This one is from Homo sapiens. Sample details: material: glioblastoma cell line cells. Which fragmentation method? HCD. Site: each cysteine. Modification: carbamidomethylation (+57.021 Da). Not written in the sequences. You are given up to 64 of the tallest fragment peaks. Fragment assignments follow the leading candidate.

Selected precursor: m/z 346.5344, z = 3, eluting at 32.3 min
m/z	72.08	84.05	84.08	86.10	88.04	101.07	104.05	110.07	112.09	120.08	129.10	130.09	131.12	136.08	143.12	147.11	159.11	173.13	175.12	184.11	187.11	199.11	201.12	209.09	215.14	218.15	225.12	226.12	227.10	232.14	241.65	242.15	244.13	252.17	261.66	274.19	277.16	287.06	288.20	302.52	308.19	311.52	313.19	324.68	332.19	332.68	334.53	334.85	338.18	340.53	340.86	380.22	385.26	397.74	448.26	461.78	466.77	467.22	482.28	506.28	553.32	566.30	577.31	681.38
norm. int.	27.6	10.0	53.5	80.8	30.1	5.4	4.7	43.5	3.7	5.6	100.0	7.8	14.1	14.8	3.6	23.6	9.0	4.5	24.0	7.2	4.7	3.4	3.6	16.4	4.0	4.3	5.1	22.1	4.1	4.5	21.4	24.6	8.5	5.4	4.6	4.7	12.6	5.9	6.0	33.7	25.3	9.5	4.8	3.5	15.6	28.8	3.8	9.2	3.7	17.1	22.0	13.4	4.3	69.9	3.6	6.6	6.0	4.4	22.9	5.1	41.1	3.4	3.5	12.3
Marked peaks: 86.10 (imm. L/I); 397.74 (y7 2+); 84.08 (imm. K-NH3); 110.07 (imm. H); 553.32 (y5); 88.04 (a1); 332.68 (y6-NH3 2+); 308.19 (y8 3+); 242.15 (LQ internal); 175.12 (y1); 482.28 (y4); 226.12 (b2-H2O); 340.86 (parent-NH3 3+); 241.65 (y4 2+); 340.53 (parent-H2O 3+); 277.16 (y5 2+); 681.38 (y6); 84.05 (imm. Q-NH3); 244.13 (b2); 461.78 (y8 2+); 288.20 (y2); 101.07 (imm. Q); 313.19 (LQA internal); 227.10 (b2-NH3); 112.09 (imm. R-NH3); 338.18 (b6-H2O 2+)
Assignment: DKLQAHGIR (very strong)
Modified residues: none; Explained intensity: 60%; Cleavages seen: 7 of 8; Organism: Homo sapiens; Neutral mass: 1036.581 Da